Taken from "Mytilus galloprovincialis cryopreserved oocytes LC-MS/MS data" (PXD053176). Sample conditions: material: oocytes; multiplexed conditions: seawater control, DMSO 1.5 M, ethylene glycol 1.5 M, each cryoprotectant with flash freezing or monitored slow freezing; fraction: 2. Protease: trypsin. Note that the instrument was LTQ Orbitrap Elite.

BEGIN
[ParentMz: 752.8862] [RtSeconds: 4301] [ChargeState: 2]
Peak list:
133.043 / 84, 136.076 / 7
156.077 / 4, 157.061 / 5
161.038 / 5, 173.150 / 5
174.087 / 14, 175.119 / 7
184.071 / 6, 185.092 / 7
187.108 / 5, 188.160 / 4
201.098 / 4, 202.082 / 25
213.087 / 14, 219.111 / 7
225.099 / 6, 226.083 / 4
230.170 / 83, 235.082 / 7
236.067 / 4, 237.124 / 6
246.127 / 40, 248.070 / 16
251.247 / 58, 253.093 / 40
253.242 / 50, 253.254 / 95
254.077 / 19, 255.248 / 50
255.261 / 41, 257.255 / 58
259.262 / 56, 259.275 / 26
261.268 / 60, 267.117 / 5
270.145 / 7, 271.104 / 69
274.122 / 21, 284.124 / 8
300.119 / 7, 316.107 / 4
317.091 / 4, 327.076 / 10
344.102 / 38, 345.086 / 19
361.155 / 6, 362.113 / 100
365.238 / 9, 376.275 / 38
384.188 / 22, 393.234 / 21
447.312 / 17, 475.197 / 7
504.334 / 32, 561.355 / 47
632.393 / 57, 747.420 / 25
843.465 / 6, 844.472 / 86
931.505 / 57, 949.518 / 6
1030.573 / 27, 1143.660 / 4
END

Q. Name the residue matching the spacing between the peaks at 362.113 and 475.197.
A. Between the peaks lies a gap of 113.084, matching leucine or isoleucine (L/I), for which the residue mass is 113.084.

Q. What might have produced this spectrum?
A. {"NSC(cam)IVSPDAGGAK(tmt)": "99%"}

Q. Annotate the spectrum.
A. 133.043 -> imm. C(cam); 174.087 -> a(2); 184.071 -> b(2)-H2O; 202.082 -> b(2); 230.170 -> whole tag; 284.124 -> internal-PDA; 300.119 -> internal-SPD; 344.102 -> b(3)-H2O; 345.086 -> b(3)-NH3; 361.155 -> internal-SC(cam)I; 362.113 -> b(3); 376.275 -> y(1); 447.312 -> y(2); 475.197 -> b(4); 504.334 -> y(3); 561.355 -> y(4); 632.393 -> y(5); 747.420 -> y(6); 844.472 -> y(7); 931.505 -> y(8); 1030.573 -> y(9); 1143.660 -> y(10)

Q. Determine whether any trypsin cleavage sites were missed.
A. None present.

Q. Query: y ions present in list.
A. y1, y2, y3, y4, y5, y6, y7, y8, y9 and y10.

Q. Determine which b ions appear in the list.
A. b2, b3 and b4.